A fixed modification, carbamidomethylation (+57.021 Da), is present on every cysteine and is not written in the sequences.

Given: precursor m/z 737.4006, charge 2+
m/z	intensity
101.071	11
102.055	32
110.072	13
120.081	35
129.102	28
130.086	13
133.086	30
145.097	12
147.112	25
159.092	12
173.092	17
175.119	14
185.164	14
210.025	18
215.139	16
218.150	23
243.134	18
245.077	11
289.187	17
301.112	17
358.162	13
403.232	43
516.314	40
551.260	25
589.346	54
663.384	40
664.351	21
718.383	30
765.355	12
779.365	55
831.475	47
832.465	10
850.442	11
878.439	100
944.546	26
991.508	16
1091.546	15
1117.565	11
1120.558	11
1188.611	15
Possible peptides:
1. ATLDELIEPFVAR - near certain
PTMs: none
Monoisotopic mass: 1472.7875 Da
Explained intensity: 31%
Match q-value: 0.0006
Order not fixed by the main ion series: A1-T2, D4-E5, P9-A12
Annotated peaks:
589.346,y(5)
831.475,y(7)
120.081,Imm-F
102.055,Imm-E
718.383,y(6)
944.546,y(8)
173.092,b(2)
1188.611,y(10)
175.119,y(1)
358.162,internal LDE
145.097,a(2)

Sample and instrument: Enzymatic digestion was performed using trypsin. Data acquired on Orbitrap Fusion. Where isotope peaks gave a fragment's charge, it was converted to its singly charged m/z.